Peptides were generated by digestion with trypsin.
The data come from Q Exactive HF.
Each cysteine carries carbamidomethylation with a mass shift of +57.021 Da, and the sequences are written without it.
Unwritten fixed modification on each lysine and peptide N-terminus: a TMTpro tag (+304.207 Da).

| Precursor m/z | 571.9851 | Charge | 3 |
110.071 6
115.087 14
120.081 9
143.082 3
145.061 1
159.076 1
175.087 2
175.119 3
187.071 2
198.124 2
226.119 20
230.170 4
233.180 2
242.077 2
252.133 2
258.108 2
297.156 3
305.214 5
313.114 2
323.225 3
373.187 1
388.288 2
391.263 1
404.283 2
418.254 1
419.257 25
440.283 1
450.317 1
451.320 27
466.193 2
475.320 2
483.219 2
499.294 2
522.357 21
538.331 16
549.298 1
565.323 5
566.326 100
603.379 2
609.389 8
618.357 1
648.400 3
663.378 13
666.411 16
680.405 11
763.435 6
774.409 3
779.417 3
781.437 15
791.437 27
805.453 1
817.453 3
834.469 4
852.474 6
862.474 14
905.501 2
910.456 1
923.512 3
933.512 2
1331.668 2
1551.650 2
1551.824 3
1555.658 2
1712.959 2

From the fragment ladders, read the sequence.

The precursor's neutral mass is 1712.933 Da, given m/z 571.9851 and charge 3+.

y series, read from the C-terminus, starting from water plus a proton (19.018):
y1 451.320: +432.302 = K(+304.21)
y2 522.357: +71.037 = A
y3 609.389: +87.032 = S
y4 666.411: +57.022 = G
y5 781.437: +115.026 = perhaps D
y6 852.474: +71.037 = A
y7 923.512: +71.038 = A
The whole peptide (MH+) lies 790.43 above the last y ion, matching residues left unassigned

b series from the N-terminal end, starting value H+ (1.007):
b1 419.257: +418.250 = N with the terminal +304.21
b2 566.326: +147.069 = F
b3 663.378: +97.052 = P
b4 791.437: +128.059 = Q
b5 862.474: +71.037 = A
b6 933.512: +71.038 = A

From these steps alone: NFPQAA[115.026]GSAK.

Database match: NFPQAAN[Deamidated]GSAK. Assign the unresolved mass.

The gap of 115.026 is N[Deamidated], calculated 115.027.
Calculated mass 1712.934 Da; observed 1712.933 Da.

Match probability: 99%
Explained peaks: 115.087 = int. AA-CO, 120.081 = Imm-F, 143.082 = int. AA, 145.061 = int. GS, 159.076 = int. SA, 187.071 = int. AN[Deamidated], 198.124 = int. PQ-CO, 226.119 = int. PQ, 258.108 = int. AAN[Deamidated], 297.156 = int. PQA, 305.214 = tag ion, 373.187 = int. FPQ, 391.263 = a1, 419.257 = b1, 451.320 = y1, 483.219 = int. PQAAN[Deamidated], 522.357 = y2, 538.331 = a2, 549.298 = b2-NH3, 566.326 = b2, 609.389 = y3, 648.400 = y4-H2O, 663.378 = b3, 666.411 = y4, 774.409 = b4-NH3, 781.437 = y5, 791.437 = b4, 834.469 = y6-H2O, 852.474 = y6, 862.474 = b5, 905.501 = y7-H2O, 923.512 = y7, 933.512 = b6